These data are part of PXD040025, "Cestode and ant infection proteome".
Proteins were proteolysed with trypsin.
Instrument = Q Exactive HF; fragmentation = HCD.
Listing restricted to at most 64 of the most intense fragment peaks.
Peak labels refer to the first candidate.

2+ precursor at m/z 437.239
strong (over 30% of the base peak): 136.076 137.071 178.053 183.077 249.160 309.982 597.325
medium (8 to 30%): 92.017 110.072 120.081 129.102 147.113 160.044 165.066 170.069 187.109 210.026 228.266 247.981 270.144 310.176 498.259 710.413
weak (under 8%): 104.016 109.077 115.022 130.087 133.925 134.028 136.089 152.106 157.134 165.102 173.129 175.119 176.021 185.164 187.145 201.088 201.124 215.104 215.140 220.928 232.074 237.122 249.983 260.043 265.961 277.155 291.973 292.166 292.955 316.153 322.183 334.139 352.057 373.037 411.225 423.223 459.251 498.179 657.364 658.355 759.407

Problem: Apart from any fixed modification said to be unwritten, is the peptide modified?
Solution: No, none.

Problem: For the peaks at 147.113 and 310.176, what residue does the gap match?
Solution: The interval measures 163.063 and matches tyrosine (Y), residue mass 163.063.

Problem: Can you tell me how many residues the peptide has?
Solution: The peptide has 7 residues.

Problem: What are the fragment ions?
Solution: 129.102 [y1-H2O], 130.087 [y1-NH3], 136.076 [immonium Y], 147.113 [y1], 249.160 [a2], 277.155 [b2], 292.166 [y2-H2O], 310.176 [y2], 411.225 [y3], 498.259 [y4], 597.325 [y5], 710.413 [y6]

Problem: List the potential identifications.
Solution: YIVSTYK
Confidence in the match: 99%

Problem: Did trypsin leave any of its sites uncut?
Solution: Count: 0.

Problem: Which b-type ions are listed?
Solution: b2.

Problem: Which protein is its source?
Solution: Helicase MOV-10 isoform X1 (LOC112468615, A0A6J1RLQ5, Temnothorax curvispinosus), residues 682 to 688; number of other genes with the same peptide: 2.